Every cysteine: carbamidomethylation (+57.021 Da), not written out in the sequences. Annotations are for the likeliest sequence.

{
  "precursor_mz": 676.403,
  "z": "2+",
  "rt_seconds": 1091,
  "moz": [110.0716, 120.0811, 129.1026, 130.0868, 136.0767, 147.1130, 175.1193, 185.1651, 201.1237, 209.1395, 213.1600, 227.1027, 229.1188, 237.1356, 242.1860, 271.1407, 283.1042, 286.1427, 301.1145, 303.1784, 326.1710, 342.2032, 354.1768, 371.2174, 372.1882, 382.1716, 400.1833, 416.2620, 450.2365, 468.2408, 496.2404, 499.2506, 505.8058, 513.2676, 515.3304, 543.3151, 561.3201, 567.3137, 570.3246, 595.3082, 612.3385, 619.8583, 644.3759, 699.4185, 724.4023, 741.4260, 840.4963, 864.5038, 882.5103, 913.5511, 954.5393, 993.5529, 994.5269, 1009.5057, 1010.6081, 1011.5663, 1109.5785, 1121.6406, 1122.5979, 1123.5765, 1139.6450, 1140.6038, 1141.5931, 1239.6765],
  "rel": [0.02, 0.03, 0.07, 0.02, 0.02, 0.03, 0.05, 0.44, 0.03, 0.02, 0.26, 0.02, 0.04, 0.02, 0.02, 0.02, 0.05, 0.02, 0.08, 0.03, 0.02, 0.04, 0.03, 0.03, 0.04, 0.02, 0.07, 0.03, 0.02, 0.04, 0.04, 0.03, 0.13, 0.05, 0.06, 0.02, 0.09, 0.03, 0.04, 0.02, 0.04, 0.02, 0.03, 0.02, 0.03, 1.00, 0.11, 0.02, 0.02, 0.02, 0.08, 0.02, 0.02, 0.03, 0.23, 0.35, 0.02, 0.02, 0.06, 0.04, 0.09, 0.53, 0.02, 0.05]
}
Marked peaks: 185.1651 is a2; 213.1600 is b2; 1010.6081 is y9; 505.8058 is y9++; 1139.6450 is y10; 561.3201 is y10-H2O++; 129.1026 is y1-H2O; 342.2032 is b3; 570.3246 is y10++; 147.1130 is y1; 326.1710 is int VEP; 543.3151 is y5; 1121.6406 is y10-H2O; 619.8583 is y11++; 913.5511 is y8; 130.0868 is y1-NH3; 699.4185 is y6
Possible peptides:
1. LVEPTLRPLGEK | 0.99
Bond coverage: 7 of 11
Precursor neutral mass: 1350.791 Da
Order not fixed by the main ion series: T5-L6, P8-E11
Further peaks fit a co-eluting peptide: IVEGNVPEVIQR/2 at m/z 676.88, with 175.1193 is y1; 303.1784 is y2; 416.2620 is y3; 513.2676 is b5; 515.3304 is y4; 612.3385 is b6; 644.3759 is y5; 741.4260 is y6; 840.4963 is y7; 954.5393 is y8; 1011.5663 is y9; 1140.6038 is y10; 1239.6765 is y11

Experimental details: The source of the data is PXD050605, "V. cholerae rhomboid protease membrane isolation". Sample organism: Vibrio cholerae O1 biovar El Tor str. N16961. Sample details: strain: N16961; material: membrane fraction; fraction: gel band 10. The protease here was trypsin. The data come from Orbitrap Fusion Lumos.